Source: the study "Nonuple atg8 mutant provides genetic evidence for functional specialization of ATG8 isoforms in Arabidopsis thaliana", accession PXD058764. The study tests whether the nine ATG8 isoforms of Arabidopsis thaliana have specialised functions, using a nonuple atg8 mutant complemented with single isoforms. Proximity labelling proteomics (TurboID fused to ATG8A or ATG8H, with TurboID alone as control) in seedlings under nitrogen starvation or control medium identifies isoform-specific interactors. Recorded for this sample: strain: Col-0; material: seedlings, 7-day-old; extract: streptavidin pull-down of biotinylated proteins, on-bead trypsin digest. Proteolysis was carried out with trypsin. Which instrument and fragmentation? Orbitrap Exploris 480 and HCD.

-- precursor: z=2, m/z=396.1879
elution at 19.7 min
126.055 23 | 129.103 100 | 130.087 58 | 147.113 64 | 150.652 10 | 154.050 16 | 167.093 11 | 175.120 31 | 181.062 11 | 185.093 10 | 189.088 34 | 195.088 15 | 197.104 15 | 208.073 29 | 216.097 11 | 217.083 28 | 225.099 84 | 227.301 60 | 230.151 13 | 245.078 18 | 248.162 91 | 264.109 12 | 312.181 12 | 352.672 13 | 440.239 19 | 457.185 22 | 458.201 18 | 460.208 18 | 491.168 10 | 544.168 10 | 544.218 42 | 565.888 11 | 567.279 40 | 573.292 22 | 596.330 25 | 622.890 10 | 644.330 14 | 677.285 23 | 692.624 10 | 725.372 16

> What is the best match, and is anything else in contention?
SHGFDTK, very likely

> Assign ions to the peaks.
129.103  y_1-H2O
248.162  y_2
225.099  b_2
147.113  y_1
130.087  y_1-NH3
544.218  b_5
567.279  y_5
457.185  internal-HGFD
197.104  a_2
230.151  y_2-H2O
352.672  y_6²⁺
264.109  b_3-H2O

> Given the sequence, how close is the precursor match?
Error +0.4 ppm vs. calculated m/z 396.1878.

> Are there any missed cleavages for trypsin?
Missed cleavages: none.

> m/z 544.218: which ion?
The signal at m/z 544.218 is annotated b_5: the first 5 residues (SHGFD), charge 1+.